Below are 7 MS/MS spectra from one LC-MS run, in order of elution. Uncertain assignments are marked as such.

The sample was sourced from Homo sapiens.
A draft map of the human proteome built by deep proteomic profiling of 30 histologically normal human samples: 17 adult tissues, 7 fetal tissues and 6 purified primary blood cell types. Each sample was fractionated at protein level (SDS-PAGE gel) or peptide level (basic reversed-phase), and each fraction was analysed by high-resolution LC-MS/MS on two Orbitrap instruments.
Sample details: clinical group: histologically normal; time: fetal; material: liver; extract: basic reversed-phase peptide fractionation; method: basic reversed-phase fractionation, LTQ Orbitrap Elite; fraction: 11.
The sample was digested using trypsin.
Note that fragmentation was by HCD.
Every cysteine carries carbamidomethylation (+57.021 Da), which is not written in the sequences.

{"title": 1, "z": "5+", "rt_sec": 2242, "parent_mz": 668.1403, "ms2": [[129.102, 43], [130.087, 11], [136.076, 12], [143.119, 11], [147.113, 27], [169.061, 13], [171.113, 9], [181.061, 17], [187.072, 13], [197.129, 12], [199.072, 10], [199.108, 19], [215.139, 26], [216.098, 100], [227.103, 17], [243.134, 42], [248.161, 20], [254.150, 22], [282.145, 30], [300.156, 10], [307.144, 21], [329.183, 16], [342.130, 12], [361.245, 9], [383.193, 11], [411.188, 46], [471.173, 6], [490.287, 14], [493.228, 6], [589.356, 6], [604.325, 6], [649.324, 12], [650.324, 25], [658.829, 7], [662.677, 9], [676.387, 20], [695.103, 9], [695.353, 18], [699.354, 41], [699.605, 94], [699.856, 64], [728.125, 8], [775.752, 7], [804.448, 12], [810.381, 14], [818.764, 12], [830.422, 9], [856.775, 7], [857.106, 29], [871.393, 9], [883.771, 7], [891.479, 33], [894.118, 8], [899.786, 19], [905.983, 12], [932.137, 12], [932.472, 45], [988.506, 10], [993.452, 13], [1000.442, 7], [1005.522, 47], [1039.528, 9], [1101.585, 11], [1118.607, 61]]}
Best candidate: EGLELPEDEEEKKKQEEKKTKFENLCK selected as M+1 - 0.90
Modifications: only the fixed ones; Bonds covered: 9 of 26; Residues the ladder does not order: E1-G2, E4-L5, D8-K19, T20-K21, F22-L25
Peaks accounted for: [(129.102, "y1-H2O"), (130.087, "y1-NH3"), (147.113, "y1"), (169.061, "b2-H2O"), (187.072, "b2"), (282.145, "b3-H2O"), (300.156, "b3"), (307.144, "y2"), (411.188, "b4-H2O"), (810.381, "y6"), (856.775, "y20 3+"), (857.106, "y20 3+ isotope"), (899.786, "y21 3+"), (932.137, "y22 3+"), (932.472, "y22 3+ isotope"), (1039.528, "y8")]
Likely interfering peptide: SQLNSQSVEITK (2+, m/z 667.35): b2 216.098, y2 248.161, b3 329.183, y3 361.245, y4 490.287, y5 589.356, y6 676.387, y7 804.448, y8 891.479, y9 1005.522, y10 1118.607

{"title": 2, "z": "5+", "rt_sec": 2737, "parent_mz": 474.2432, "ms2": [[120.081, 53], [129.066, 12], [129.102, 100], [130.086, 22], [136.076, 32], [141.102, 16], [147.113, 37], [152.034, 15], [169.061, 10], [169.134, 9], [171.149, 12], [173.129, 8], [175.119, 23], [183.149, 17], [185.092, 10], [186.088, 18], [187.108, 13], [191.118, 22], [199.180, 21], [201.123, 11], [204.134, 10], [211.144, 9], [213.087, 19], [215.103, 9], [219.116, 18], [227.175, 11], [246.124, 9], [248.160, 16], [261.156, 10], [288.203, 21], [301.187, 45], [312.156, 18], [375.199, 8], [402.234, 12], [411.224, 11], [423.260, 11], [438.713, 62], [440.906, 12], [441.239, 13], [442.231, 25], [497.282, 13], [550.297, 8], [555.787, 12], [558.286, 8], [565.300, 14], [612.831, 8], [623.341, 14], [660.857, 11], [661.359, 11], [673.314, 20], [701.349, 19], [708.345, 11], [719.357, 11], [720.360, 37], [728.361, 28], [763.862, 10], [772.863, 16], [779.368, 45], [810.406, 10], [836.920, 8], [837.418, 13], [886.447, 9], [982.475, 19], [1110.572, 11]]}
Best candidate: [Acetyl]-AAFERESDVPLKTEEFEVTK - 0.90
Modifications: acetylation on the N-terminus; Bonds covered: 7 of 19; Residues the ladder does not order: A1-A2, F3-V9, P10-L11, T13-E15, F16-V18
Peaks accounted for: [(120.081, "imm. F"), (129.102, "y1-H2O"), (130.086, "y1-NH3"), (147.113, "y1"), (185.092, "b2"), (248.160, "y2"), (312.156, "internal DVP"), (440.906, "y11 3+"), (441.239, "y11 3+ isotope"), (555.787, "y9 2+"), (623.341, "y5"), (660.857, "y11 2+"), (661.359, "y11 2+ isotope"), (728.361, "y18 3+"), (982.475, "y8"), (1110.572, "y9")]

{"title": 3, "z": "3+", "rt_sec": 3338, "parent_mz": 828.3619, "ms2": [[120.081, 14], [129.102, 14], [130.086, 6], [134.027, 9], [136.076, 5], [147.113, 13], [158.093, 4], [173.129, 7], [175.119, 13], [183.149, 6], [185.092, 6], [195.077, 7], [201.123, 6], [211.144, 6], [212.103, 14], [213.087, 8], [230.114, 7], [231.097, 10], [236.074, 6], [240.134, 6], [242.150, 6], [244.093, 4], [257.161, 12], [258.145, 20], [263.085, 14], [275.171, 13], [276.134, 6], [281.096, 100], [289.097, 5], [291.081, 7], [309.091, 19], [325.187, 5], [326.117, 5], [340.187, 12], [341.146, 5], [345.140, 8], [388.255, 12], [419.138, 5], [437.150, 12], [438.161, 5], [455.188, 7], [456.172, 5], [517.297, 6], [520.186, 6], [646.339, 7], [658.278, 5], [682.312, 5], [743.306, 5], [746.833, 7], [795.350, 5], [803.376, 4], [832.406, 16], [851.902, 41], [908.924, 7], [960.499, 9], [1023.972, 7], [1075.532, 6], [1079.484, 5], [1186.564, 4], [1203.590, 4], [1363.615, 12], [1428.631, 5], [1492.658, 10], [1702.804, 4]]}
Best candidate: CFQ[Deamidated]TENPLECQDKGEEELQK - 0.99
Modifications: deamidation on Q3; Bonds covered: 15 of 19; Residues the ladder does not order: C1-Q3, T4-E5, G14-E15
Peaks accounted for: [(120.081, "imm. F"), (129.102, "y1-H2O"), (130.086, "y1-NH3"), (147.113, "y1"), (183.149, "internal PL-CO"), (211.144, "internal PL"), (212.103, "internal NP"), (213.087, "internal Q[Deamidated]T-H2O"), (231.097, "internal Q[Deamidated]T"), (242.150, "internal LQ"), (244.093, "internal EN"), (257.161, "y2-H2O"), (258.145, "y2-NH3"), (275.171, "y2"), (289.097, "internal CQ"), (325.187, "internal NPL"), (340.187, "internal PLE"), (341.146, "internal ENP"), (345.140, "internal TEN"), (388.255, "y3"), (419.138, "b3-H2O"), (437.150, "b3"), (517.297, "y4"), (520.186, "b4-H2O"), (646.339, "y5"), (682.312, "y11 2+"), (743.306, "internal PLECQD"), (746.833, "y12 2+"), (803.376, "y13 2+"), (832.406, "y7"), (851.902, "y14 2+"), (908.924, "y15 2+"), (960.499, "y8"), (1023.972, "y17 2+"), (1075.532, "y9"), (1079.484, "y18-H2O 2+"), (1186.564, "y10-NH3"), (1203.590, "y10"), (1363.615, "y11"), (1492.658, "y12"), (1702.804, "y14")]

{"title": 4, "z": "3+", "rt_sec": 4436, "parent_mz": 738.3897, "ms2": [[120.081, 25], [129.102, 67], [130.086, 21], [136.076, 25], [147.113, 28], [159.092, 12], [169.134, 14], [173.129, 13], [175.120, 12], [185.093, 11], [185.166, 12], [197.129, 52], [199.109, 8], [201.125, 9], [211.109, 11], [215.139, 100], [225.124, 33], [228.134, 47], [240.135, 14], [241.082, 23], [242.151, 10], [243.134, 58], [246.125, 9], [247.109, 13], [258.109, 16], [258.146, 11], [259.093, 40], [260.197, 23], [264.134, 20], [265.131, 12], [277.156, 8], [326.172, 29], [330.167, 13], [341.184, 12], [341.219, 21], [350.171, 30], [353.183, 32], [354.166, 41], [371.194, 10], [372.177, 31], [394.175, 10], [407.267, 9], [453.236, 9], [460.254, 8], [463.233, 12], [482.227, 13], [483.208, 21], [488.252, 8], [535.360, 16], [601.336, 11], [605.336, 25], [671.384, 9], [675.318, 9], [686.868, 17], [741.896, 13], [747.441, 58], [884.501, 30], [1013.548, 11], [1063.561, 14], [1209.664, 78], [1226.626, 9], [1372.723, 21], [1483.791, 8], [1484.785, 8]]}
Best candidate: ELQELVQ[Deamidated]YPVEHPDKFLK - 0.70; or ELQELVQYPVEHPDKFLK selected as M+1 - 0.20; or ELQ[Deamidated]ELVQYPVEHPDKFLK - 0.10
Peaks accounted for for the leading candidate: [(120.081, "imm. F"), (129.102, "y1-H2O"), (130.086, "y1-NH3"), (136.076, "imm. Y"), (147.113, "y1"), (169.134, "internal PV-CO"), (197.129, "internal PV"), (215.139, "a2"), (225.124, "b2-H2O"), (242.151, "internal LQ"), (243.134, "b2"), (258.109, "internal QE"), (260.197, "y2"), (326.172, "internal PVE"), (341.184, "internal PDK"), (353.183, "b3-H2O"), (354.166, "b3-NH3"), (371.194, "b3"), (407.267, "y3"), (463.233, "internal PVEH"), (482.227, "b4-H2O"), (483.208, "b4-NH3"), (488.252, "internal PDKF"), (535.360, "y4"), (601.336, "internal PDKFL"), (605.336, "y10 2+"), (686.868, "y11 2+"), (747.441, "y6"), (884.501, "y7"), (1013.548, "y8"), (1209.664, "y10"), (1372.723, "y11")]

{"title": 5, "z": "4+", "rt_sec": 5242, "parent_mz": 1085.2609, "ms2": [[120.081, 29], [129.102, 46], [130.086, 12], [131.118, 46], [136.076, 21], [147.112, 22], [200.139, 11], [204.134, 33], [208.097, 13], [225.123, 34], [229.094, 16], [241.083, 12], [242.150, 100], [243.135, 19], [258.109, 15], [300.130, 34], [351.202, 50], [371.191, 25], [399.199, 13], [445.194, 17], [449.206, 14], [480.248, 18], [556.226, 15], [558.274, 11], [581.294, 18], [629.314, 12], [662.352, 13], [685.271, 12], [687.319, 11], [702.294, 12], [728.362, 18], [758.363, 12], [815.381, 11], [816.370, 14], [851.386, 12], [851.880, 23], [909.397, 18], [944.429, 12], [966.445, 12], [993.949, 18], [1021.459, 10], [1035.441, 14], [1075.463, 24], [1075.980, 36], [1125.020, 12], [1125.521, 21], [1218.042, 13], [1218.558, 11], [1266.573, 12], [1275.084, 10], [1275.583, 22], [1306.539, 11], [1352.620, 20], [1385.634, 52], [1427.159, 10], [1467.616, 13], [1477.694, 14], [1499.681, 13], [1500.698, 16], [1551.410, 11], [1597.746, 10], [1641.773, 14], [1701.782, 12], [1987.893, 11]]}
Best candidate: LQEESDLELAKETFGVNNAVYGIDAMNPSSRDDFTEFGK selected as M+1 - 0.85
Modifications: none; Bonds covered: 18 of 38; Residues the ladder does not order: L1-Q2, E4-D6, L9-F14, G15-A19, G22-D24, A25-M26, P28-D33
Peaks accounted for: [(120.081, "imm. F"), (129.102, "y1-H2O"), (130.086, "y1-NH3"), (136.076, "imm. Y"), (147.112, "y1"), (200.139, "internal AK"), (204.134, "y2"), (225.123, "b2-NH3"), (229.094, "internal NN"), (242.150, "b2"), (243.135, "internal LE"), (258.109, "internal QE"), (300.130, "internal NNA"), (351.202, "y3"), (371.191, "b3"), (399.199, "internal VNNA"), (445.194, "internal ESDL"), (449.206, "internal YGID"), (480.248, "y4"), (581.294, "y5"), (685.271, "b6-NH3"), (702.294, "b6"), (728.362, "y6"), (815.381, "b7"), (851.386, "y15 2+"), (944.429, "b8"), (993.949, "y18 2+"), (1075.463, "y19 2+"), (1125.020, "y20 2+"), (1125.521, "y20 2+ isotope"), (1352.620, "y25 2+"), (1385.634, "y12"), (1499.681, "y13"), (1500.698, "y13 isotope"), (1701.782, "y15")]

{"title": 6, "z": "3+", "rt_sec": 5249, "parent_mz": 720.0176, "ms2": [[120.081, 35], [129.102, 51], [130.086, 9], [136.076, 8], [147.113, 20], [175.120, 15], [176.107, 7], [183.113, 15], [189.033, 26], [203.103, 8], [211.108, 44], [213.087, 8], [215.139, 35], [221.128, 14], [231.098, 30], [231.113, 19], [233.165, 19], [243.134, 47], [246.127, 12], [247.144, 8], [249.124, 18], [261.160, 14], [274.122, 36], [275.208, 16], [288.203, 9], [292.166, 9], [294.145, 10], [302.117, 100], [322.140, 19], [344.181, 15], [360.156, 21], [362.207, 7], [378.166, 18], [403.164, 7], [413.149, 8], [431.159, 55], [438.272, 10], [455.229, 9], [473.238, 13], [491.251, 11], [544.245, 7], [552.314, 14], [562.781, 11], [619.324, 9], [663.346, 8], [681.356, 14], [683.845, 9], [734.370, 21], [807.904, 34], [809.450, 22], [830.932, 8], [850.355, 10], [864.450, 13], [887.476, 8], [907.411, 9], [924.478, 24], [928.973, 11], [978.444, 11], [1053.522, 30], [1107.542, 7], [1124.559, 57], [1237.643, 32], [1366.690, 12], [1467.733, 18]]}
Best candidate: [Acetyl]-CLELFSELAEDKENYKK - 0.99
Modifications: acetylation on the N-terminus; Bonds covered: 11 of 16; Residues the ladder does not order: C1-S6
Peaks accounted for: [(120.081, "imm. F"), (129.102, "y1-H2O"), (130.086, "y1-NH3"), (136.076, "imm. Y"), (147.113, "y1"), (275.208, "y2"), (438.272, "y3"), (552.314, "y4"), (562.781, "y9 2+"), (619.324, "y10 2+"), (663.346, "y5-H2O"), (681.356, "y5"), (683.845, "y11 2+"), (809.450, "y6"), (924.478, "y7"), (1053.522, "y8"), (1107.542, "y9-NH3"), (1124.559, "y9"), (1237.643, "y10"), (1366.690, "y11")]

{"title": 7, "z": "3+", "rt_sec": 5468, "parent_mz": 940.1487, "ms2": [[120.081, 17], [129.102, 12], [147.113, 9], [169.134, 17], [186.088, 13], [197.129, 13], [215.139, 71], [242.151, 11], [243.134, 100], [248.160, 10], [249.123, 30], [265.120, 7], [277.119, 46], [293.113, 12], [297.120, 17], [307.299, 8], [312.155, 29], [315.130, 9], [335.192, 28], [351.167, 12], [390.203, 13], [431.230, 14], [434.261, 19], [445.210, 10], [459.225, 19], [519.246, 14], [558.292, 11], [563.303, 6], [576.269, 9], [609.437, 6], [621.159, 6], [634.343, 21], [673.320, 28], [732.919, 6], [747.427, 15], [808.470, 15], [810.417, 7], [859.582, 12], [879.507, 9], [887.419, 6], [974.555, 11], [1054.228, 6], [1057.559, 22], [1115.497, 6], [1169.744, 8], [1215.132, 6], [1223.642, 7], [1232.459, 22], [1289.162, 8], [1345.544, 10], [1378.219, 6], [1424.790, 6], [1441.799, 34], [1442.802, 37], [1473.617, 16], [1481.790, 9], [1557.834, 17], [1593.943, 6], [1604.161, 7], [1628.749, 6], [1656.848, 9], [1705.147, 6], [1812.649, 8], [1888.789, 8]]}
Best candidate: IEFEGQPVDFVDPNKQNLIAEVSTK selected as M+1 - 0.90
Modifications: none; Bonds covered: 14 of 24; Residues the ladder does not order: I1-E2, P7-D12, P13-Q16, N17-L18
Peaks accounted for: [(120.081, "imm. F"), (129.102, "y1-H2O"), (147.113, "y1"), (169.134, "internal PV-CO"), (186.088, "internal GQ"), (197.129, "internal PV"), (215.139, "a2"), (243.134, "b2"), (248.160, "y2"), (249.123, "internal EF-CO"), (277.119, "internal EF"), (297.120, "internal EGQ-H2O"), (312.155, "internal PVD"), (315.130, "internal EGQ"), (335.192, "y3"), (390.203, "b3"), (434.261, "y4"), (459.225, "internal PVDF"), (519.246, "b4"), (558.292, "internal PVDFV"), (563.303, "y5"), (576.269, "b5"), (634.343, "y6"), (673.320, "internal PVDFVD"), (747.427, "y7"), (974.555, "y9"), (1057.559, "y19 2+"), (1424.790, "y13-NH3"), (1441.799, "y13"), (1442.802, "y13 isotope")]